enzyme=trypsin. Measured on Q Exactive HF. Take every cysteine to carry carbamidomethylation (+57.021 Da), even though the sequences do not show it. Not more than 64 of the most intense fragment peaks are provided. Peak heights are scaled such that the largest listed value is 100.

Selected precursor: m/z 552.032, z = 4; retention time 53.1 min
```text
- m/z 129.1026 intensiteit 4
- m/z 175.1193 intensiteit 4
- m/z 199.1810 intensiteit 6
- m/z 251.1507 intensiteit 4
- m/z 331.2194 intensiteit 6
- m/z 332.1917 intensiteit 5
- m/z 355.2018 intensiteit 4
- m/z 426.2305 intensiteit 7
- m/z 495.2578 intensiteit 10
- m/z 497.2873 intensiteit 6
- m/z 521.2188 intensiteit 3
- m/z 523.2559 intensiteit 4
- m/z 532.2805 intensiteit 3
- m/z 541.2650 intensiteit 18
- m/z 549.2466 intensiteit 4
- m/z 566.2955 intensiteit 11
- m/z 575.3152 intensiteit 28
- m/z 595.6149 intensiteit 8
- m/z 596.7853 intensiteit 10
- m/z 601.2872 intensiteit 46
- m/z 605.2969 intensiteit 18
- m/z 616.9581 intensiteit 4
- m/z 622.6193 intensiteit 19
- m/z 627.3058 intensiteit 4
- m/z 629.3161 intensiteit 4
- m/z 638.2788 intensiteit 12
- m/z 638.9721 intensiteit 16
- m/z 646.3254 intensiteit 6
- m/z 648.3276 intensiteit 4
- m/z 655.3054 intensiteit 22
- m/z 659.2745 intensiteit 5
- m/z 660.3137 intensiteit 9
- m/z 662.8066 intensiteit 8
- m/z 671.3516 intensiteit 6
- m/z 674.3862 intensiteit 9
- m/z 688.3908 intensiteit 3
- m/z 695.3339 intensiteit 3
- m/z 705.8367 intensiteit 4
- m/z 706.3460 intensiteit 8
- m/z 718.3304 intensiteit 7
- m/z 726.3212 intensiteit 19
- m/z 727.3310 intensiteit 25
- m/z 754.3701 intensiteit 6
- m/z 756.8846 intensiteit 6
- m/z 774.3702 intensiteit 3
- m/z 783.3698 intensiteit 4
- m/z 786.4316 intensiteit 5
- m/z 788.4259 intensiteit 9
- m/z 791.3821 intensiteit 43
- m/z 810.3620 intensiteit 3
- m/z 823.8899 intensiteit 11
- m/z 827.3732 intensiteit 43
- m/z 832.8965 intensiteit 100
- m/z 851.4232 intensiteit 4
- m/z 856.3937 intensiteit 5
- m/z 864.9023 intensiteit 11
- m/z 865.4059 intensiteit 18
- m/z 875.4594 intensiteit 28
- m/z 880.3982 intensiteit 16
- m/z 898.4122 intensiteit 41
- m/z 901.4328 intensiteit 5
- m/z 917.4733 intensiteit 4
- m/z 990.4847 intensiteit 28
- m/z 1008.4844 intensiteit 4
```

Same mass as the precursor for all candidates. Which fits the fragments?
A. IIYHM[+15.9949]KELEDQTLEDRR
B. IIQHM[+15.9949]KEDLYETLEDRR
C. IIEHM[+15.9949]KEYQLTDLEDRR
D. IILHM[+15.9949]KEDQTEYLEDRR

D, IILHM[+15.9949]KEDQTEYLEDRR. Matched b and y ions per candidate: 4 for A, 4 for B, 3 for C and 12 for D.

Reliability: confident
Fragment matches: 175.12 y(1), 331.22 y(2), 851.42 y(6), 426.23 y(6)^2, 541.27 y(8)^2, 605.30 y(9)^2, 662.81 y(10)^2, 727.33 y(11)^2, 791.38 y(12)^2, 864.90 y(13)^2, 622.62 y(14)^3, 660.31 y(15)^3, 671.35 y(5)-NH3, 596.79 y(9)-NH3^2, 718.33 y(11)-H2O^2, 832.90 y(13)-CH4SO^2, 856.39 y(13)-NH3^2, 199.18 a(2), 865.41 y(13)^2 iso1
Probably mixed in: IDSNVGETLR [z=2] - 575.32 y(5), 674.39 y(6), 788.43 y(7), 875.46 y(8), 990.48 y(9)